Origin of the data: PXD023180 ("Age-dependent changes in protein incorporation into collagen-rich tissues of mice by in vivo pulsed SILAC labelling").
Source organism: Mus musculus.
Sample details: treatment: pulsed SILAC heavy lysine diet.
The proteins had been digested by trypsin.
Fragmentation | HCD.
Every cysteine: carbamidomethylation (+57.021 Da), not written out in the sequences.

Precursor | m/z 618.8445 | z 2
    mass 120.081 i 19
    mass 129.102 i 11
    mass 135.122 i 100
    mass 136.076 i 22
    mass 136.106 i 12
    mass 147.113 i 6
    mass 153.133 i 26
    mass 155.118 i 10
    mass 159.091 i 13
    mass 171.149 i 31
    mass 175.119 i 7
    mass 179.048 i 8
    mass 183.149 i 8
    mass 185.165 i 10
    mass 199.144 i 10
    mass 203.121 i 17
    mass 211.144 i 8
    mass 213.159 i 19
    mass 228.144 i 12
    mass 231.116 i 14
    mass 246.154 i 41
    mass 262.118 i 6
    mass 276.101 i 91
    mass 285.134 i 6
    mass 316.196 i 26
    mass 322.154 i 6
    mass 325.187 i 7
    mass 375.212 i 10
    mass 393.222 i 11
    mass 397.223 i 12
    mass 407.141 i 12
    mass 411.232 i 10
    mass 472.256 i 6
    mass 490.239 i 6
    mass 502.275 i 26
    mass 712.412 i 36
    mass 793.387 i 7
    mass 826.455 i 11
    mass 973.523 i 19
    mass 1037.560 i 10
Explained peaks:
* 153.133 = y_1
* 316.196 = y_2
* 502.275 = y_3
* 712.412 = y_5
* 826.455 = y_6
* 973.523 = y_7
* 411.232 = b_3
* 135.122 = y_1-H2O
* 136.106 = y_1-NH3
* 246.154 = b_2-H2O
* 393.222 = b_3-H2O
* 325.187 = NPL internal
* 397.223 = PLW internal
* 472.256 = FNPL internal
* 120.081 = immonium F
* 136.076 = immonium Y
* 159.091 = immonium W
Match: EK[Label:13C(6)]FNPLWYK[Label:13C(6)]
Match probability: 0.99
Calculated monoisotopic mass: 1235.6742 Da; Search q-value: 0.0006; Source protein: Ectonucleotide pyrophosphatase/phosphodiesterase family member 1 (Enpp1, P06802); Precursor neutral mass: 1235.674 Da